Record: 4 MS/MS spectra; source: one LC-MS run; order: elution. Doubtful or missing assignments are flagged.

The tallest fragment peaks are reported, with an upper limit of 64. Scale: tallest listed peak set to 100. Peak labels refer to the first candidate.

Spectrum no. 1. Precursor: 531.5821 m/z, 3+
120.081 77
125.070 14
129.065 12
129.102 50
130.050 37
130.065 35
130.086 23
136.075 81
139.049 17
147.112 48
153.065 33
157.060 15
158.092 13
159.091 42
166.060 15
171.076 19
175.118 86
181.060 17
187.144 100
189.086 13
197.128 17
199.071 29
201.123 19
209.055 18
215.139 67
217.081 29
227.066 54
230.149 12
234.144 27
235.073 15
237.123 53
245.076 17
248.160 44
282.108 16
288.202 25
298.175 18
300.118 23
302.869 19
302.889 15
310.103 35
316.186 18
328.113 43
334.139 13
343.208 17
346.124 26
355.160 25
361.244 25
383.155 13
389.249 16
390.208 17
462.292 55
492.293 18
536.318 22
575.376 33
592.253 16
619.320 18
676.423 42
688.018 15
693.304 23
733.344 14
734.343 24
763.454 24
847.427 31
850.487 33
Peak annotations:
- 147.112: y1
- 248.160: y2
- 361.244: y3
- 462.292: y4
- 575.376: y5
- 676.423: y6
- 763.454: y7
- 850.487: y8
- 245.076: b2
- 346.124: b3
- 129.102: y1-H2O
- 130.086: y1-NH3
- 230.149: y2-H2O
- 227.066: b2-H2O
- 328.113: b3-H2O
- 130.050: a1
- 217.081: a2
- 298.175: internal TLT-H2O
- 316.186: internal TLT
- 136.075: imm(Y)
Possible sequences: {"[Acetyl]-DSTYSM[Oxidation]SSTLTLTK": "probable, 85%"}

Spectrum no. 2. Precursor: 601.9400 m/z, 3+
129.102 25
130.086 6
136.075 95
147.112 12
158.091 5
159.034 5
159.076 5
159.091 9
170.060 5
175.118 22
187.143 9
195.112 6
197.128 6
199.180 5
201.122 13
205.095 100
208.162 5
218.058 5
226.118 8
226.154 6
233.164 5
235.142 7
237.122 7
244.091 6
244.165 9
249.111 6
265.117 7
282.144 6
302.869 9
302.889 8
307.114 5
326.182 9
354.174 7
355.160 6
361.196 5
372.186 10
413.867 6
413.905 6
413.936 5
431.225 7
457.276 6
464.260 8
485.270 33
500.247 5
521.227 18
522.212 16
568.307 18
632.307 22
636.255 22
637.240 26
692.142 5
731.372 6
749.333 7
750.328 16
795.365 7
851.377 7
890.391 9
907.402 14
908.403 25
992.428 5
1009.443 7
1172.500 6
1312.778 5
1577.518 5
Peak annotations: -
Possible sequences: no peptide assigned

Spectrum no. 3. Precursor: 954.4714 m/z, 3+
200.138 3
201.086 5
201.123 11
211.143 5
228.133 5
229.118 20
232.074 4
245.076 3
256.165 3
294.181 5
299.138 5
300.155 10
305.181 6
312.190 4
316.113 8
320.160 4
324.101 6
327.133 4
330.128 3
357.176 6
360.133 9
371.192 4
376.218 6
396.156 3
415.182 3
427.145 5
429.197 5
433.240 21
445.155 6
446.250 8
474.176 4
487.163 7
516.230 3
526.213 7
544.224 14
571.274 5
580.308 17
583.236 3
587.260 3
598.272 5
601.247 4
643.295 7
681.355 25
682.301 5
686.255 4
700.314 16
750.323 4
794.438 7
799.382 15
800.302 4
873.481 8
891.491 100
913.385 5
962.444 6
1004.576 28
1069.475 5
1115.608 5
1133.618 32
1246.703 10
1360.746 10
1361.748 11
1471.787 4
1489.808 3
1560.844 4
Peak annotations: -
Possible sequences: unassigned

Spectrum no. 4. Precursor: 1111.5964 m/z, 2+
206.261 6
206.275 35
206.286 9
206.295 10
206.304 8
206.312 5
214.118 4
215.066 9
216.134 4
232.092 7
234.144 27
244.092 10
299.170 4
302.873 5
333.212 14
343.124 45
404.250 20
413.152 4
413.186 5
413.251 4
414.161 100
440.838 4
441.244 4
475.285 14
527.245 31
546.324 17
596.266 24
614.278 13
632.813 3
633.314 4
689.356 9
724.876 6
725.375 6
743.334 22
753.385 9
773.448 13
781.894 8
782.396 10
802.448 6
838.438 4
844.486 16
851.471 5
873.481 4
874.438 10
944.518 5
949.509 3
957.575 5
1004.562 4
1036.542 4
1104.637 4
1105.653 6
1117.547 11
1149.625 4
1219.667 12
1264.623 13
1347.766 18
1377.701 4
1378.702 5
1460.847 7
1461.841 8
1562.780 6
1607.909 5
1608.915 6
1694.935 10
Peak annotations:
- 234.144: y2
- 333.212: y3
- 404.250: y4
- 475.285: y5
- 546.324: y6
- 773.448: y9
- 844.486: y10
- 957.575: y11
- 1104.637: y12
- 1219.667: y13
- 1347.766: y14
- 1460.847: y15
- 1607.909: y16
- 1694.935: y17
- 633.314: b11²⁺
- 1378.702: b12
- 725.375: b13²⁺
- 782.396: b15²⁺
- 874.438: b17²⁺
- 216.134: y2-H2O
- 214.118: internal AAA
- 299.170: internal LAGG
- 1461.841: y15 M+1
- 1608.915: y16 M+1
Possible sequences: {"[Carbamyl]-GDQALSFLKDFLAGGIAAAVSK": "possible, 55%"}

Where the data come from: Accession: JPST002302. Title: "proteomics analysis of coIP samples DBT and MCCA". Organism of origin: Mus musculus. Experimental condition: treatment: anti-MCCA antibody pull-down. The proteins had been digested by trypsin. Recorded with HCD fragmentation (instrument: Q Exactive).